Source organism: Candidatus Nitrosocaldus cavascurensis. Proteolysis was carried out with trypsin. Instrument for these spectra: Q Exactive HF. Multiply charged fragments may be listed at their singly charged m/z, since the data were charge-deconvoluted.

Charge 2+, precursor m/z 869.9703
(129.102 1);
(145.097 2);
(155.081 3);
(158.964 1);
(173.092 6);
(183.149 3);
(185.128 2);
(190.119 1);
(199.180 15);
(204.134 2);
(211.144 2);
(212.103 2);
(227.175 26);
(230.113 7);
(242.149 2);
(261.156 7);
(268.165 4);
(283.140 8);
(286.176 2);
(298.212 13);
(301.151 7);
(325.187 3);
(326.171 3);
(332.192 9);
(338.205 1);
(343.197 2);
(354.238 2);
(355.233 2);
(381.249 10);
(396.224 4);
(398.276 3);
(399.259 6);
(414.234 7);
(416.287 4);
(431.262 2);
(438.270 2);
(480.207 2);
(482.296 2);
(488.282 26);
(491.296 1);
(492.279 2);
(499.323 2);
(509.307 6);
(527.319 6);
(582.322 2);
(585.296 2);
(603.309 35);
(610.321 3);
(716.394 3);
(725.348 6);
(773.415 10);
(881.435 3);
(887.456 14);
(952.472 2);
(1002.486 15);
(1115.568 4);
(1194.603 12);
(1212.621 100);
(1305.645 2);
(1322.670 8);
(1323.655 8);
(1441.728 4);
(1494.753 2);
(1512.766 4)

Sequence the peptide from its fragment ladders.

Given a precursor m/z of 869.9703 and a charge of 2+, the neutral mass equals 1737.926 Da.

y series, read from the C-terminus, starting from water plus a proton (19.018):
y2 204.134: +185.116 = maybe G + K; order not shown
y3 261.156: +57.022 = G
y4 332.192: +71.036 = A
y5 431.262: +99.070 = V
y6 488.282: +57.020 = G
y7 603.309: +115.027 = D
y8 716.394: +113.085 = L/I
y9 773.415: +57.021 = G
y10 887.456: +114.041 = N
y11 1002.486: +115.030 = D
y12 1115.568: +113.082 = L/I
y13 1212.621: +97.053 = P
y15 1441.728: +229.107 = maybe Q + T; order not shown
y16 1512.766: +71.038 = A
Spacing between the final y ion and MH+: 226.17 = a gap consistent with L/I + L/I

b series (read from the N-terminus; start 1.007, a proton):
b2 227.175: +226.168 = a gap consistent with L/I + L/I
b3 298.212: +71.037 = A
b4 399.259: +101.047 = T
b5 527.319: +128.060 = Q

Sequence with mass gaps: [gap 226.168]ATQPLDNGLDGVAG[gap 185.116]. Any L could be I.

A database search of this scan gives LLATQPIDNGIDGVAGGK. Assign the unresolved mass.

226.168: LL, 226.168 by calculation
185.116: GK, 185.116 by calculation
Whole peptide: calculated 1737.926 Da, measured 1737.926.

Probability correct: 0.99
Identified fragments: 204.134 [y(2)+], 261.156 [y(3)+], 332.192 [y(4)+], 431.262 [y(5)+], 488.282 [y(6)+], 603.309 [y(7)+], 716.394 [y(8)+], 773.415 [y(9)+], 887.456 [y(10)+], 1002.486 [y(11)+], 1115.568 [y(12)+], 1212.621 [y(13)+], 1441.728 [y(15)+], 1512.766 [y(16)+], 227.175 [b(2)+], 298.212 [b(3)+], 399.259 [b(4)+], 527.319 [b(5)+], 129.102 [y(1)-H2O+], 414.234 [y(5)-NH3+], 585.296 [y(7)-H2O+], 1194.603 [y(13)-H2O+], 1322.670 [y(14)-H2O+], 1323.655 [y(14)-NH3+], 1494.753 [y(16)-H2O+], 381.249 [b(4)-H2O+], 509.307 [b(5)-H2O+], 199.180 [a(2)+], 499.323 [a(5)+], 145.097 [AT-CO internal], 155.081 [AT-H2O internal], 173.092 [AT internal], 183.149 [PI-CO internal], 185.128 [LA internal], 211.144 [PI internal], 212.103 [TQ-H2O internal], 230.113 [TQ internal], 268.165 [LAT-H2O internal], 283.140 [ATQ-H2O internal], 286.176 [LAT internal], 301.151 [ATQ internal], 326.171 [PID internal], 610.321 [PIDNGI internal]